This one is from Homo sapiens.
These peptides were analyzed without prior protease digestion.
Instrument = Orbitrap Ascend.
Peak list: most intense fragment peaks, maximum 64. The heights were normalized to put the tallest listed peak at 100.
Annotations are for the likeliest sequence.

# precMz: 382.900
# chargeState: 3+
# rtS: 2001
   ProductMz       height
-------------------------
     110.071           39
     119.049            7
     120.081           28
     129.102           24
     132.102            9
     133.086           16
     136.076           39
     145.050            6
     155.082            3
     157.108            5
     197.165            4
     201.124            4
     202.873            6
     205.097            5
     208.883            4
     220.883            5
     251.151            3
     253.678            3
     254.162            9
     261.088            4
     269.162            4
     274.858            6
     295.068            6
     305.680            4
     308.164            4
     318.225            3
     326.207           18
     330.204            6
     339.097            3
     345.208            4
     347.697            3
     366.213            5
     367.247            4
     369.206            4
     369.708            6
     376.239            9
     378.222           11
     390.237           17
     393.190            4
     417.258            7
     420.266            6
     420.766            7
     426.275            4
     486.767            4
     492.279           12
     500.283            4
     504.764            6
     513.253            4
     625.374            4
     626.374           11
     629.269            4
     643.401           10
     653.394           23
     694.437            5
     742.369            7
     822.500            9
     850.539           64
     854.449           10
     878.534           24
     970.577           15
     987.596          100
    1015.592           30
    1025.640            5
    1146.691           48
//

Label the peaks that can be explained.
ion	m/z
a8	987.596
a7	850.539
prec	1146.691
Imm-H	110.071
b8	1015.592
b7	878.534
b5(2+)	326.207
b6(2+)	390.237
y1	132.102
b2	254.162
b3	367.247
y2	269.162
y2-18	251.151

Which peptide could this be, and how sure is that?
RPLQRQVHL
Estimated confidence: 99%